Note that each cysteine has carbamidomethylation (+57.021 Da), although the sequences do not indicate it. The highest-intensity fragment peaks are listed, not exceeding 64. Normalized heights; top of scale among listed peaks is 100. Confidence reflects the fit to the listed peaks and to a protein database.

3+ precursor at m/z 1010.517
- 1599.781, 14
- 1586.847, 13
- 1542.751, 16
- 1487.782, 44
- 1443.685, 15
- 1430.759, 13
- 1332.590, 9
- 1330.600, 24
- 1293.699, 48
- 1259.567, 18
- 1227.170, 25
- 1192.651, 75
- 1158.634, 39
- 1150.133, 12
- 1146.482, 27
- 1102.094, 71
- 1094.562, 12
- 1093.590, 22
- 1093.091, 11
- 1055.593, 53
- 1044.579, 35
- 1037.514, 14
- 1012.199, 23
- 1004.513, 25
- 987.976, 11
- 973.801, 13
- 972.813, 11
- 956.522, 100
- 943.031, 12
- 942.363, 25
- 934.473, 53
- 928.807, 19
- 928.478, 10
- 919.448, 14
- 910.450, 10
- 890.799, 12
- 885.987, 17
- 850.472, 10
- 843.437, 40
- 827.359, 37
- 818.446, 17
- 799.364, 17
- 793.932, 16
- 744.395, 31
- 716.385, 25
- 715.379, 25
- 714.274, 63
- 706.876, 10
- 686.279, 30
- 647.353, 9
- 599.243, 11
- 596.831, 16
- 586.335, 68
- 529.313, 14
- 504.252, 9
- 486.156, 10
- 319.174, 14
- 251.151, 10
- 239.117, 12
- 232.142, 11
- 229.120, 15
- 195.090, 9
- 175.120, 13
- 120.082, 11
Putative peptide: IDMGCHIDGFIALVGHTHVLQEGPLSGR (confidence 99%)
Modifications: only the fixed ones | Chemical formula: C132H209N39O39S2 | Calculated monoisotopic mass: 3028.5011 Da | Intensity explained: 86% | Bonds covered: 24 of 27 | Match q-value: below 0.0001 | Taxon: Arabidopsis thaliana | Precursor neutral mass: 3028.529 Da | Order not fixed by the main ion series: G4-C5, G9-F10, P24-L25
Fragment annotation:
- 1599.781, 14 <b15>
- 1586.847, 13 <y15>
- 1542.751, 16 <b14>
- 1487.782, 44 <y14>
- 1443.685, 15 <b13>
- 1430.759, 13 <y13>
- 1332.590, 9 <?>
- 1330.600, 24 <b12>
- 1293.699, 48 <y12>
- 1259.567, 18 <b11>
- 1227.170, 25 <y23²⁺>
- 1192.651, 75 <y11>
- 1158.634, 39 <y22²⁺>
- 1150.133, 12 <?>
- 1146.482, 27 <b10>
- 1102.094, 71 <y21²⁺>
- 1094.562, 12 <?>
- 1093.590, 22 <y21-H2O²⁺ isotope>
- 1093.091, 11 <y21-H2O²⁺>
- 1055.593, 53 <y10>
- 1044.579, 35 <y20²⁺>
- 1037.514, 14 <b19²⁺>
- 1012.199, 23 <?>
- 1004.513, 25 <prec-H2O³⁺>
- 987.976, 11 <b18²⁺>
- 973.801, 13 <?>
- 972.813, 11 <y27³⁺>
- 956.522, 100 <y9>
- 943.031, 12 <?>
- 942.363, 25 <?>
- 934.473, 53 <y26³⁺>
- 928.807, 19 <?>
- 928.478, 10 <?>
- 919.448, 14 <b17²⁺>
- 910.450, 10 <?>
- 890.799, 12 <y25³⁺>
- 885.987, 17 <y17²⁺>
- 850.472, 10 <y16²⁺>
- 843.437, 40 <y8>
- 827.359, 37 <b7>
- 818.446, 17 <?>
- 799.364, 17 <a7>
- 793.932, 16 <y15²⁺>
- 744.395, 31 <y14²⁺>
- 716.385, 25 <?>
- 715.379, 25 <y7>
- 714.274, 63 <b6>
- 706.876, 10 <y13-H2O²⁺>
- 686.279, 30 <a6>
- 647.353, 9 <y12²⁺>
- 599.243, 11 <?>
- 596.831, 16 <y11²⁺>
- 586.335, 68 <y6>
- 529.313, 14 <y5>
- 504.252, 9 <?>
- 486.156, 10 <?>
- 319.174, 14 <y3>
- 251.151, 10 <HI internal>
- 239.117, 12 <HT internal>
- 232.142, 11 <y2>
- 229.120, 15 <b2>
- 195.090, 9 <GH internal>
- 175.120, 13 <y1>
- 120.082, 11 <F immonium>

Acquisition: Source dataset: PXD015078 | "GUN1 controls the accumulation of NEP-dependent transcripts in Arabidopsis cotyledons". Sample origin: Arabidopsis thaliana. Sample conditions: strain: Col-0; genotype: wild type; material: seedlings (cotyledons); treatment: lincomycin; time: 6 days after sowing; extract: soluble protein fraction. The proteins had been digested by trypsin. Instrument used: Q Exactive.